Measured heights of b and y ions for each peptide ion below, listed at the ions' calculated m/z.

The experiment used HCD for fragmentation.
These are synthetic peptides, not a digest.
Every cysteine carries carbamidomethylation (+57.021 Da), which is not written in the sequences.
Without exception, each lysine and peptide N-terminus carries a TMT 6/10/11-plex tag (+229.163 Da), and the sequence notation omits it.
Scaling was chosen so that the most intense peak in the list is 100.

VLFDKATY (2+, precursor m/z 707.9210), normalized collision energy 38
182.08 <2> [y1] 283.13 <2> [y2] 329.24 <100> [b1] 442.32 <49> [b2] 531.34 <28> [b5^2+] 566.86 <32> [b6^2+]
589.39 <17> [b3] 617.38 <21> [b7^2+] 704.42 <73> [b4] 711.42 <65> [y4] 826.45 <15> [y5] 973.52 <20> [y6]
1086.60 <31> [y7]

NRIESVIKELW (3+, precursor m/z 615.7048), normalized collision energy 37
205.10 <76> [y1] 250.66 <39> [b2^2+] 318.18 <33> [y2] 371.72 <55> [b4^2+] 415.24 <33> [b5^2+] 464.77 <24> [b6^2+]
500.31 <15> [b2] 521.32 <27> [b7^2+] 699.95 <42> [b8^2+] 742.44 <91> [b4] 764.47 <100> [b9^2+] 804.48 <94> [y4]
821.01 <45> [b10^2+] 829.47 <24> [b5] 917.57 <52> [y5] 928.54 <36> [b6] 1041.63 <42> [b7] 1103.67 <36> [y7]

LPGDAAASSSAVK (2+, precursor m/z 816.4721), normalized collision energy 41
343.25 <100> [b1] 376.28 <74> [y1] 440.31 <3> [b2] 475.34 <29> [y2] 497.33 <4> [b3] 546.38 <21> [y3]
612.36 <40> [b4] 633.41 <19> [y4] 683.39 <13> [b5] 720.45 <19> [y5] 754.43 <12> [b6] 825.47 <7> [b7]
878.51 <16> [y7] 912.50 <4> [b8] 949.55 <8> [y8] 999.53 <2> [b9] 1020.59 <13> [y9] 1086.56 <4> [b10]
1135.62 <4> [y10] 1157.60 <3> [b11] 1192.64 <3> [y11] 1256.67 <2> [b12] 1289.69 <19> [y12]

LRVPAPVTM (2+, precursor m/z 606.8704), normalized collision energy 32
150.06 <18> [y1] 251.11 <65> [y2] 343.25 <4> [b1] 348.24 <3> [b4^2+] 383.76 <32> [b5^2+] 432.29 <82> [b6^2+]
447.23 <25> [y4] 481.82 <100> [b7^2+] 499.36 <7> [b2] 518.26 <3> [y5] 532.34 <96> [b8^2+] 598.42 <4> [b3]
615.32 <10> [y6] 714.39 <2> [y7] 766.51 <56> [b5] 863.57 <3> [b6] 870.49 <7> [y8] 962.63 <57> [b7]
1063.68 <8> [b8]